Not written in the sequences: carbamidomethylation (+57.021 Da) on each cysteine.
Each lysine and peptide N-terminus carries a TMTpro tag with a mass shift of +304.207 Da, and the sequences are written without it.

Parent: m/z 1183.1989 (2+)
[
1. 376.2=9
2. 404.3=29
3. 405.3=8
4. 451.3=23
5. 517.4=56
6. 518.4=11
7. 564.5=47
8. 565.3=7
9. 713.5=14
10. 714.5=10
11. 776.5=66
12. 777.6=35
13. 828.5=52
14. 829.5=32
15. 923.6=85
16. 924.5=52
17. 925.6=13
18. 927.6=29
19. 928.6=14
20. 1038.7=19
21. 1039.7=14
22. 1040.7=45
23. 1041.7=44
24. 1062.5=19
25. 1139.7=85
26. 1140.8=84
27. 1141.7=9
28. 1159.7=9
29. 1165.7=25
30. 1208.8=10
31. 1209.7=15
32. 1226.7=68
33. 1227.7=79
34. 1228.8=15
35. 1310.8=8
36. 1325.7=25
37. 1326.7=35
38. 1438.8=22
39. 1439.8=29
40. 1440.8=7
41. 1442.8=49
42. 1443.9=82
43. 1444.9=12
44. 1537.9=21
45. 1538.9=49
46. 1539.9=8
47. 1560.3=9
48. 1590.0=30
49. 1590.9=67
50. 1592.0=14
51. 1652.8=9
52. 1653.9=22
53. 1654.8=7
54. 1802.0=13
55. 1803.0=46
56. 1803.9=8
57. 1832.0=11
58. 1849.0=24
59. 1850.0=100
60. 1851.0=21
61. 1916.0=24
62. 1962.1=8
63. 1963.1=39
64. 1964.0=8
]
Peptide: VLPVDVLVSTDFPDLK
Certainty: confident, 99%
Chemical formula: C98[13C]14H183N19[15N]4O31
Calculated mass: 2364.3801 Da
Mass error: +1.3 ppm
Matched intensity: 54%
Bonds covered: 12 of 15
Organism: Streptomyces formicae
Measured neutral mass: 2364.383 Da
Cleavage: one end was not made by the enzyme
Order not shown by the fragments: P3-V4, S9-T10, P13-D14
Annotated peaks: 923.6 y5 | 1139.7 b8 or y7 | 1226.7 y8 | 776.5 y4 | 517.4 b2 | 828.5 b5 | 924.5 y5 isotope | 1442.8 b11 | 564.5 y2 | 1040.7 b7 | 777.6 y4 isotope | 829.5 b5 isotope | 1590.0 b12 | 404.3 b1 | 927.6 b6 | 1325.7 y9 | 1849.0 y14 | 451.3 y1 | 1438.8 y10 | 1537.9 y11 | 1038.7 y6 | 1209.7 y8-NH3 | 713.5 b4 | 1039.7 y6 isotope | 928.6 b6 isotope | 1802.0 b14 | 518.4 b2 isotope | 1832.0 y14-NH3 | 1208.8 b9-H2O | 1652.8 y12 | 376.2 a1 | 1962.1 y15 | 1310.8 b10-NH3 | 405.3 b1 isotope | 565.3 y2 isotope

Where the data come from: The sample comes from Streptomyces formicae. The sample: material: whole-cell biomass; medium: SFM agar; time: 5 days growth. Proteins were digested with trypsin. Run on Orbitrap Eclipse, fragmented with CID. The fragment scans are low resolution (about ±0.5 m/z).